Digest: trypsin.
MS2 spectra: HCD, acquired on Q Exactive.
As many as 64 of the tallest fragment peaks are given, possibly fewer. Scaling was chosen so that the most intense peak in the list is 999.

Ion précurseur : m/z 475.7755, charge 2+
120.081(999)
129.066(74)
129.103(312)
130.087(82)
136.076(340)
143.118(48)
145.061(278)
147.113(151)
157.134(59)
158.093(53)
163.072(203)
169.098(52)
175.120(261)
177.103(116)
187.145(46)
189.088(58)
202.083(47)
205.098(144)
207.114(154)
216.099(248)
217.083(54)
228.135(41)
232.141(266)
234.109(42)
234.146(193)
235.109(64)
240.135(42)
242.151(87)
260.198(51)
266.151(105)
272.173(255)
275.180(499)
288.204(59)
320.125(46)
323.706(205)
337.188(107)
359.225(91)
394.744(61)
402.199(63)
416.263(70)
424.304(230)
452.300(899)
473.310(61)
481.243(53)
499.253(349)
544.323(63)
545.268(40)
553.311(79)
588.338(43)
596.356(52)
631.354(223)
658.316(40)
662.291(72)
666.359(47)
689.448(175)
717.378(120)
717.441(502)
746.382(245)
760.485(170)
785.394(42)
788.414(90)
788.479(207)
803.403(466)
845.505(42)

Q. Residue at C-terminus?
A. Serine, written S.

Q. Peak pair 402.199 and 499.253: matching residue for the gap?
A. Observed 97.054, residue mass 97.053, matched to proline (P).

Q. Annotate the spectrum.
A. 163.072 = y2, 234.109 = y3, 402.199 = y5, 499.253 = y6, 452.300 = b4, 275.180 = b5^2, 323.706 = b6^2, 717.441 = b7, 359.225 = b7^2, 788.479 = b8, 394.744 = b8^2, 845.505 = b9, 145.061 = y2-H2O, 216.099 = y3-H2O, 481.243 = y6-H2O, 424.304 = a4, 689.448 = a7, 760.485 = a8, 240.135 = int(PAA), 266.151 = int(PPA), 337.188 = int(PPAA)

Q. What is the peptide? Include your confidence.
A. RVPVPPAAGS
Match confidence: confident, 99%